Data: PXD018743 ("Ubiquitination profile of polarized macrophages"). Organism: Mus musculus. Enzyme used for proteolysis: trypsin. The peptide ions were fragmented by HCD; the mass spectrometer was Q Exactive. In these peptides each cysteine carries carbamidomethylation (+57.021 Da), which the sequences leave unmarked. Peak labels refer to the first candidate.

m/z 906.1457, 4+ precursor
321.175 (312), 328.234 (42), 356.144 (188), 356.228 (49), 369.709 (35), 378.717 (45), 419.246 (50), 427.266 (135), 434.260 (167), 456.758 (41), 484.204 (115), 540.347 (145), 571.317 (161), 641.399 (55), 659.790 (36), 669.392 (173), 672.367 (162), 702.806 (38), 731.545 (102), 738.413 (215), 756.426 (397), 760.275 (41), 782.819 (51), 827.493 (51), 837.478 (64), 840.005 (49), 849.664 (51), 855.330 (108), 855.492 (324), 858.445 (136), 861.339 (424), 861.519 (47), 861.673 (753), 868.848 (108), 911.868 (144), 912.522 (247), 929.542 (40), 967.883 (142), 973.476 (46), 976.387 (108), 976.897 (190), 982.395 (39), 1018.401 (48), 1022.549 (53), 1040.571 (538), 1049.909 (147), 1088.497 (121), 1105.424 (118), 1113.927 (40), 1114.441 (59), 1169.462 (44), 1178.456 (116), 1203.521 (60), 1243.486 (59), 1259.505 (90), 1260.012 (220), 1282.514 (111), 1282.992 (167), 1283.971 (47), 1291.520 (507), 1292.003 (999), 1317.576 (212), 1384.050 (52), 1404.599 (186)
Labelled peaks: 321.175 = y3, 434.260 = y4, 571.317 = y5, 672.367 = y6, 858.445 = y7, 973.476 = y8, 1088.497 = y9, 1203.521 = y10, 1317.576 = y12, 1404.599 = y13, 702.806 = y13++, 782.819 = y14++, 911.868 = y17++, 976.387 = y18++, 1049.909 = y19++, 1113.927 = y20++, 1178.456 = y21++, 1291.520 = y23++, 861.339 = y23+++, 1384.050 = y25++, 356.228 = b2, 427.266 = b3, 540.347 = b4, 669.392 = b5, 756.426 = b6, 378.717 = b6++, 855.492 = b7, 912.522 = b8, 456.758 = b8++, 1040.571 = b9, 967.883 = y18-NH3++, 1105.424 = y20-NH3++, 1169.462 = y21-H2O++, 1259.505 = y23-CH4SO++, 1282.514 = y23-H2O++, 1282.992 = y23-NH3++, 738.413 = b6-H2O, 369.709 = b6-H2O++, 837.478 = b7-H2O, 419.246 = b7-H2O++, 1022.549 = b9-H2O, 328.234 = a2, 641.399 = a5, 827.493 = a7, 356.144 = int(PEE), 484.204 = int(QPEE), 760.275 = int(PEEQM(+15.99)E), 861.673 = y23+++ iso1, 976.897 = y18++ iso1, 1260.012 = y23-CH4SO++ iso1
First choice: K(+114.04)IALESVGQPEEQM(+15.99)ESGNCSGGDDDWTHLSSK (very high)
Mods: a diglycine remnant of ubiquitin on K1 and oxidation on M14
Mass error: -2.6 ppm
Explained intensity: 82%
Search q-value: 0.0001
Source protein: Sequestosome-1 (Sqstm1, Q64337)
Position in protein: 315-346
Neutral mass: 3620.554 Da
Order not shown by the fragments: K1-I2, P10-E11, S16-N18, S30-K32